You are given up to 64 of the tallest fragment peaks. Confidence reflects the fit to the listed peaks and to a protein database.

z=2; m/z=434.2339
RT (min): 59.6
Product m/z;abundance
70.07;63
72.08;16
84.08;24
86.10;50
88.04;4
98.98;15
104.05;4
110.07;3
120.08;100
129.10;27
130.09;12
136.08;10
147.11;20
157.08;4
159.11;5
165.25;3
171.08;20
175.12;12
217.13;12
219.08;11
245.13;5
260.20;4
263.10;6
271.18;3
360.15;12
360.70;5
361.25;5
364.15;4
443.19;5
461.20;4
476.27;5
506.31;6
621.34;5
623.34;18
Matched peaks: 147.11: y1, 260.20: y2, 361.25: y3, 476.27: y4, 623.34: y5, 360.70: y6(2+), 245.13: b2, 129.10: y1-H2O, 130.09: y1-NH3, 217.13: a2, 263.10: FD internal, 360.15: PFD internal, 364.15: FDT internal, 461.20: PFDT internal, 70.07: Imm-P, 84.08: Imm-K-NH3, 86.10: Imm-L/I, 88.04: Imm-D, 120.08: Imm-F
Call: FPFDTIK
Assignment confidence: 0.99
Chemical formula: C43H62N8O11; Theoretical neutral mass: 866.4538 Da; Error: -0.6 ppm; Share of listed intensity explained: 75%; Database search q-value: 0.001

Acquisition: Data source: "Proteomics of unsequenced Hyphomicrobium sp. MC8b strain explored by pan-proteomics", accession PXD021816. The sample was obtained from Hyphomicrobium sp. MC8b. Experimental condition: strain: MC8b; material: cells; medium: mineral minimal medium; time: exponential phase; genome: PRJEB40967. Protease for the digest: trypsin. The peptides were measured on Q Exactive HF.